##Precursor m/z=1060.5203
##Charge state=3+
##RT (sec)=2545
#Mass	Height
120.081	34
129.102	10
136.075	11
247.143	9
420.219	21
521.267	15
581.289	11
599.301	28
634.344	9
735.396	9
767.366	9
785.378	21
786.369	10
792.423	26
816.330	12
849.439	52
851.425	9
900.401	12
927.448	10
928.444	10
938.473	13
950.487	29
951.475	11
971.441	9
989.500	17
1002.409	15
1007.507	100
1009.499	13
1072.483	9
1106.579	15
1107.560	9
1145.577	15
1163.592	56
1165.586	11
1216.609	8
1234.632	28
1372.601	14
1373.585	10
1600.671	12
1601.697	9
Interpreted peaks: 420.22 -> y4+, 521.27 -> y5+, 634.34 -> y6+, 735.40 -> y7+, 792.42 -> y8+, 849.44 -> y9+, 950.49 -> y10+, 1007.51 -> y11+, 1106.58 -> y12+, 1163.59 -> y13+, 1234.63 -> y14+, 599.30 -> b6+, 785.38 -> b7+, 900.40 -> b8+, 971.44 -> b9+, 1072.48 -> b10+, 1372.60 -> b13+, 989.50 -> y11-H2O+, 1145.58 -> y13-H2O+, 1216.61 -> y14-H2O+, 581.29 -> b6-H2O+, 767.37 -> b7-H2O+, 247.14 -> int. VF, 120.08 -> immonium F
ID: TTGPEIWDATDGQIDVFVAGVGTGGTLTGTSR, probability 0.99
PTMs: none; Formula: C137H215N37O50; Matched intensity: 76%; Bond coverage: 17 of 31; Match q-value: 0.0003; From protein: Cysteine synthase (VC_0968, Q9KTD4); Protein positions: 156-187; Organism: Vibrio cholerae; Observed mass: 3178.539 Da; Order not shown by the fragments: T1-I6, D11-Q13, I14-V18, G29-R32

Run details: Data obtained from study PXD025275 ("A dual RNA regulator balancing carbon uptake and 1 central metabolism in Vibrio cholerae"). Source species: Vibrio cholerae O1 biovar El Tor str. N16961. Recorded for this sample: material: cell lysate immunoprecipitate; genotype: wild type with empty vector control; treatment: anti-FLAG pull-down; medium: LB; time: mid-log phase. Protease for the digest: trypsin. Instrument = Q Exactive Plus; fragmentation = HCD.